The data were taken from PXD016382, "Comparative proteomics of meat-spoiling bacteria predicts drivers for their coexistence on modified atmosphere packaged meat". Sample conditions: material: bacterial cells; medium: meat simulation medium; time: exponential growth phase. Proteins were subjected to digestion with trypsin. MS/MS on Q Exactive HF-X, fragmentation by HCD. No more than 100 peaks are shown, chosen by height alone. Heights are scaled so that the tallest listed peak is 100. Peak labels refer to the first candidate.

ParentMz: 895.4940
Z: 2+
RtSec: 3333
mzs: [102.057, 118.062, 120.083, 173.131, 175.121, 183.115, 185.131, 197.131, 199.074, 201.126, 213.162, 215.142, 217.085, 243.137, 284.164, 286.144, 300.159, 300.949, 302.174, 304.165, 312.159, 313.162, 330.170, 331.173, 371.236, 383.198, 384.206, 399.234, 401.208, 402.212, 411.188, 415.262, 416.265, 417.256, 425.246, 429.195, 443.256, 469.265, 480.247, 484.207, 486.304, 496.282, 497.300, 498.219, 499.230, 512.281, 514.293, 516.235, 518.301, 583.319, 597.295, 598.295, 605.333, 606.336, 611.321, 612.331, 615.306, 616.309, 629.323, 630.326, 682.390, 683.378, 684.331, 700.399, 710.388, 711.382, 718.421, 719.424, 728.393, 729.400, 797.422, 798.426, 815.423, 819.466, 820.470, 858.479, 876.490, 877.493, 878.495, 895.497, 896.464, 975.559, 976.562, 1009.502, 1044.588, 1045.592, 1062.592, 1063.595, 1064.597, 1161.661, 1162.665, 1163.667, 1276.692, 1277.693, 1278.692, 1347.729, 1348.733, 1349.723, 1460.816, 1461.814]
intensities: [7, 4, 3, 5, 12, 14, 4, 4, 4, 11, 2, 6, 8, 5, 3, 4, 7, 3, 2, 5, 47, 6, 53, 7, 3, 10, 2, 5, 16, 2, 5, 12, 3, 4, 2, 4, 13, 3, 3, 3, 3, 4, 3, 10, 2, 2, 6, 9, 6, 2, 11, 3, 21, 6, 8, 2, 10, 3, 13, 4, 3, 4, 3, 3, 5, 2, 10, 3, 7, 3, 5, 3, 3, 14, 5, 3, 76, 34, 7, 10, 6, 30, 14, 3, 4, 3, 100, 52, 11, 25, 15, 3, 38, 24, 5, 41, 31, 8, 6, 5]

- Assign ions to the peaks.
  * 175.121 = y1
* 304.165 = y2
* 417.256 = y3
* 518.301 = y4
* 605.333 = y5
* 718.421 = y6
* 819.466 = y7
* 876.490 = y8
* 975.559 = y9
* 1062.592 = y10
* 1161.661 = y11
* 1276.692 = y12
* 1347.729 = y13
* 1460.816 = y14
* 201.126 = b2
* 330.170 = b3
* 443.256 = b4
* 514.293 = b5
* 629.323 = b6
* 728.393 = b7
* 815.423 = b8
* 858.479 = y8-H2O
* 1044.588 = y10-H2O
* 183.115 = b2-H2O
* 312.159 = b3-H2O
* 425.246 = b4-H2O
* 496.282 = b5-H2O
* 797.422 = b8-H2O
* 173.131 = a2
* 302.174 = a3
* 415.262 = a4
* 700.399 = a7
* 895.497 = p²⁺
* 185.131 = IA internal
* 197.131 = TI-H2O internal
* 199.074 = SE-H2O internal
* 215.142 = TI internal
* 217.085 = SE internal
* 243.137 = EI internal
* 286.144 = ADV internal
* 300.159 = IAD internal
* 371.236 = VGTI internal
* 401.208 = SEIA internal
* 102.057 = E immonium
* 313.162 = b3-H2O isotope
* 331.173 = b3 isotope
* 402.212 = SEIA internal isotope
* 416.265 = a4 isotope
* 606.336 = y5 isotope
* 630.326 = b6 isotope
* 719.424 = y6 isotope
* 729.400 = b7 isotope
* 798.426 = b8-H2O isotope
* 820.470 = y7 isotope
* 877.493 = y8 isotope
* 878.495 = y8 2nd isotope
* 976.562 = y9 isotope
* 1045.592 = y10-H2O isotope
* 1063.595 = y10 isotope
* 1064.597 = y10 2nd isotope
* 1162.665 = y11 isotope
* 1163.667 = y11 2nd isotope
* 1277.693 = y12 isotope
* 1278.692 = y12 2nd isotope
* 1348.733 = y13 isotope
* 1461.814 = y14 isotope

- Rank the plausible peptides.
  1. LSEIADVSVGTISTLER: high, 99%